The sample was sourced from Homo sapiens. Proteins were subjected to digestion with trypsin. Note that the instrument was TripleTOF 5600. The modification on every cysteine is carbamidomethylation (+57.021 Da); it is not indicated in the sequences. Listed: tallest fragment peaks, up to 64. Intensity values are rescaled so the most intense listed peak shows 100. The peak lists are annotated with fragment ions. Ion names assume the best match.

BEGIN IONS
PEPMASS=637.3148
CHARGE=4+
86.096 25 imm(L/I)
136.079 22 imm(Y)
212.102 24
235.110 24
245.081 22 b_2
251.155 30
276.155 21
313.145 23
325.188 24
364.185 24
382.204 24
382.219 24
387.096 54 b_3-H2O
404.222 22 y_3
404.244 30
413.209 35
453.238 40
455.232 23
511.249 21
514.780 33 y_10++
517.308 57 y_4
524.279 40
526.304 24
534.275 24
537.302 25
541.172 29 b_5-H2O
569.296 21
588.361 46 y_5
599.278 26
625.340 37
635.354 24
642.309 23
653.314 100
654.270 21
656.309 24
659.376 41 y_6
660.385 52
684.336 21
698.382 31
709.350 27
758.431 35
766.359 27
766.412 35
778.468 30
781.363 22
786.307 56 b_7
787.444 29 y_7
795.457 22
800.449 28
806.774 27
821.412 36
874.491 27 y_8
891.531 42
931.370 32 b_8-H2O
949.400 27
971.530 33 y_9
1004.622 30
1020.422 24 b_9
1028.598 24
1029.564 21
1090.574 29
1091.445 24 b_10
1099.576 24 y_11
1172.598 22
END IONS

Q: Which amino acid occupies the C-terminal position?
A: Residue: lysine (K).

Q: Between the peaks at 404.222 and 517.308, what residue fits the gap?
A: Gap 113.086: leucine or isoleucine (L/I), residue mass 113.084.

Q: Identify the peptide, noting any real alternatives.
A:
1) EDCPGLNYAALVSGAGPSQAALWAK	99%

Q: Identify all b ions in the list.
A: b2, b7, b9 and b10.

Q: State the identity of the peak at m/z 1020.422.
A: Ion: b_9. m/z: 1020.422. Corresponds to the first 9 residues (EDCPGLNYA), charge 1+.

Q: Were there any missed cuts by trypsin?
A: Zero missed sites.

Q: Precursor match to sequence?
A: Calc. m/z 637.3141, error +1.2 ppm.